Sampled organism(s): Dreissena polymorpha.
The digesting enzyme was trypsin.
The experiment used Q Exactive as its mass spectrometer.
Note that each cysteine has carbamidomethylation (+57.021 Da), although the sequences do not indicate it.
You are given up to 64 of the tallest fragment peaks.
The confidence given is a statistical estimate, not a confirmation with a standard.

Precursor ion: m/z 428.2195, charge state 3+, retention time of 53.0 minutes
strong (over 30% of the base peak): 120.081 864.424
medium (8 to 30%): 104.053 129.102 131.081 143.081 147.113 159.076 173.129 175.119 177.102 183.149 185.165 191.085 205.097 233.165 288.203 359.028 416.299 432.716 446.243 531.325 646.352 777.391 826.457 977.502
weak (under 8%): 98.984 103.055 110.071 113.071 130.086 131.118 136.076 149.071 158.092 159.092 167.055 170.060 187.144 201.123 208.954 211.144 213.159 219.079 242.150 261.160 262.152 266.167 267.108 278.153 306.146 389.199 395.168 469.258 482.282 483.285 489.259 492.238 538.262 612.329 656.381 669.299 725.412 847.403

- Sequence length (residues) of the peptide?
  Peptide length = 11 residues.

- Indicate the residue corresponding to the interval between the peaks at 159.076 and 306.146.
  Gap of 147.070 observed, consistent with residue mass 147.068 for phenylalanine (F).

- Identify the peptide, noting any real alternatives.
  TGFLSMDDKLR (confidence 99%)

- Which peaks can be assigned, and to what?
  175.119: y1
288.203: y2
416.299: y3
531.325: y4
266.167: y4++
646.352: y5
777.391: y6
389.199: y6++
864.424: y7
432.716: y7++
977.502: y8
489.259: y8++
159.076: b2
306.146: b3
158.092: y1-NH3
847.403: y7-NH3
131.081: a2
278.153: a3
173.129: int LS-CO
177.102: int GF-CO
191.085: int SM-CO
201.123: int LS
205.097: int GF
219.079: int SM
233.165: int FL-CO
261.160: int FL
104.053: M immonium
120.081: F immonium